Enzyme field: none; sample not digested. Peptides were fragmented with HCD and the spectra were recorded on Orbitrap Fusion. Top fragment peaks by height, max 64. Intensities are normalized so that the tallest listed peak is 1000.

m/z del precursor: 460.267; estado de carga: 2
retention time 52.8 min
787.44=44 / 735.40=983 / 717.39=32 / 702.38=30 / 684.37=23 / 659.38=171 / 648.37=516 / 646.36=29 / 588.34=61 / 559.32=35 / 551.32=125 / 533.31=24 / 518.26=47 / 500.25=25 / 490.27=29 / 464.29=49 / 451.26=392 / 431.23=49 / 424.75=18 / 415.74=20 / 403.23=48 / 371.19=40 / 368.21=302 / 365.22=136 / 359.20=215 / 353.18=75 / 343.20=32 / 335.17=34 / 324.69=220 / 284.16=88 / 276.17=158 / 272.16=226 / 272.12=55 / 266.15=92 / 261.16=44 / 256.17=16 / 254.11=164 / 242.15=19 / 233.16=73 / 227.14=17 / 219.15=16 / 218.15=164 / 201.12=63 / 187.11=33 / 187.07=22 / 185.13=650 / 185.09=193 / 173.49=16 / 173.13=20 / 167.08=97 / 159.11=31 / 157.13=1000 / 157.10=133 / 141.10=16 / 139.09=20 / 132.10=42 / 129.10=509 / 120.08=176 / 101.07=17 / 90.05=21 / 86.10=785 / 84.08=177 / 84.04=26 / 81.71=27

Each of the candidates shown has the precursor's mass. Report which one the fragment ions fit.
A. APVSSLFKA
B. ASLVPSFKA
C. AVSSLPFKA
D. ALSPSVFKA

Result: D, ALSPSVFKA. The b and y ion matches total 6 for A, 9 for B, 6 for C and 14 for D.

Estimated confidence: very high, 99%
Labelled peaks: 157.13 (a2); 735.40 (y7); 86.10 (imm L/I); 185.13 (b2); 648.37 (y6); 451.26 (precursor-H2O 2+); 368.21 (y7 2+); 272.16 (b3); 324.69 (y6 2+); 359.20 (y7-H2O 2+); 185.09 (int(SP)); 84.08 (imm K-NH3); 120.08 (imm F); 254.11 (int(SPS-H2O)); 218.15 (y2); 276.17 (int(FK)); 365.22 (y3); 157.10 (int(SP-CO)); 551.32 (y5); 167.08 (int(SP-H2O)); 266.15 (int(PSV-H2O)); 284.16 (int(PSV)); 201.12 (y2-NH3); 272.12 (int(SPS)); 431.23 (int(PSVF)); 464.29 (y4); 371.19 (int(SPSV)); 559.32 (int(PSVFK)); 187.11 (int(SV)); 717.39 (y7-H2O); 159.11 (int(SV-CO)); 702.38 (b7); 533.31 (y5-H2O); 684.37 (b7-H2O); 90.05 (y1); 415.74 (b8 2+); 424.75 (y8 2+)